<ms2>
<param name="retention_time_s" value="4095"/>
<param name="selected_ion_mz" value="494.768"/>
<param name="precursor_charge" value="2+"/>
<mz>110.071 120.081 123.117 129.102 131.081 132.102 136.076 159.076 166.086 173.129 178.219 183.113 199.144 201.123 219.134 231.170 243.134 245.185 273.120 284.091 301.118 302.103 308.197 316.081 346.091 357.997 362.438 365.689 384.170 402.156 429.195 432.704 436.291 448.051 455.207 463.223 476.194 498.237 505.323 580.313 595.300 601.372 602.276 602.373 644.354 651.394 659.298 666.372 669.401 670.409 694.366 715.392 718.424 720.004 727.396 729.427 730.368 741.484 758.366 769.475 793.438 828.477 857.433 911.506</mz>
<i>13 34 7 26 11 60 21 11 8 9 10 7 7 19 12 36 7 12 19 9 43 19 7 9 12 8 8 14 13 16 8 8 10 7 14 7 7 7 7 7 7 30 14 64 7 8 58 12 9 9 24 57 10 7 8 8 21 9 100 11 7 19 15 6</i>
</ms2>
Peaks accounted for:
- 132.102: y1 +L
- 231.170: y2 +V
- 384.170: b3 +VHM(+15.99)
- 455.207: b4 +A
- 602.276: b5 +F
- 659.298: b6 +G
- 758.366: b7 +V
- 857.433: b8 +V
- 595.300: b6-CH4SO
- 694.366: b7-CH4SO
- 793.438: b8-CH4SO
- 730.368: a7
- 110.071: imm(H)
- 120.081: imm(F)
Suggested sequence: VHM(+15.99)AFGVVL, very strong, 99%
Modified residues: oxidation on M3
Formula: C46H73N11O11S
Bonds covered: 6 of 8
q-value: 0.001

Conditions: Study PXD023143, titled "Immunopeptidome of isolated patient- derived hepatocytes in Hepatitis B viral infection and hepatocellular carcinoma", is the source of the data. Sample organism: Homo sapiens. Experimental condition: extract: HLA-I bound peptides (immunoprecipitation). No protease step here; the peptides were measured undigested. Instrument used: Orbitrap Fusion Lumos. Fragmentation used: HCD.